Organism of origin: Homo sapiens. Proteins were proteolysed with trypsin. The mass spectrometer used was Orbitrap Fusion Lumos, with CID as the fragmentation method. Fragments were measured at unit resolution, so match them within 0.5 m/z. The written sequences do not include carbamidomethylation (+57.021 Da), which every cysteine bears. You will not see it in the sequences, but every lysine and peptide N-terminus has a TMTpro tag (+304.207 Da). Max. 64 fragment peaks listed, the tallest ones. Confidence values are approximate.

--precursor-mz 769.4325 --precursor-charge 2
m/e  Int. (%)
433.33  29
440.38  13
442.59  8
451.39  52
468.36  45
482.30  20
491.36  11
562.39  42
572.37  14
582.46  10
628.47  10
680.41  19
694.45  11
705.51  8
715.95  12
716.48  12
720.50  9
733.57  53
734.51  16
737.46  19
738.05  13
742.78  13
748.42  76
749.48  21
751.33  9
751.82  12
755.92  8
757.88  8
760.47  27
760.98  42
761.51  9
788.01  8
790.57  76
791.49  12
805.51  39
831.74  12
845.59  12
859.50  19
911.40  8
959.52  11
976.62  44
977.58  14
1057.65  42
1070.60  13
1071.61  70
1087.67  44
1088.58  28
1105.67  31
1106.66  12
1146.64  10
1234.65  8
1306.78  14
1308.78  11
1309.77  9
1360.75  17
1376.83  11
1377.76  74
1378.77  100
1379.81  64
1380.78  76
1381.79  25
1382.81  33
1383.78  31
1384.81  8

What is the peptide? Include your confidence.
* QEWGPGQK - firm, 99%

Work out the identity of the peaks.
451.39 y1, 733.57 y4, 790.57 y5, 976.62 y6, 1105.67 y7, 433.33 b1, 562.39 b2, 748.42 b3, 805.51 b4, 959.52 b6, 1087.67 b7, 716.48 y4-NH3, 1070.60 b7-NH3, 720.50 a3, 760.47 p-H2O²⁺, 734.51 y4 iso1, 749.48 b3 iso1, 791.49 y5 iso1, 977.58 y6 iso1, 1088.58 b7 iso1, 1106.66 y7 iso1

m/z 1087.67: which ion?
The identity of the m/z 1087.67 peak is b7: the first 7 residues (QEWGPGQ), charge 1+.

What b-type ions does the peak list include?
b1, b2, b3, b4, b6 and b7.

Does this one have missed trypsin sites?
No, none.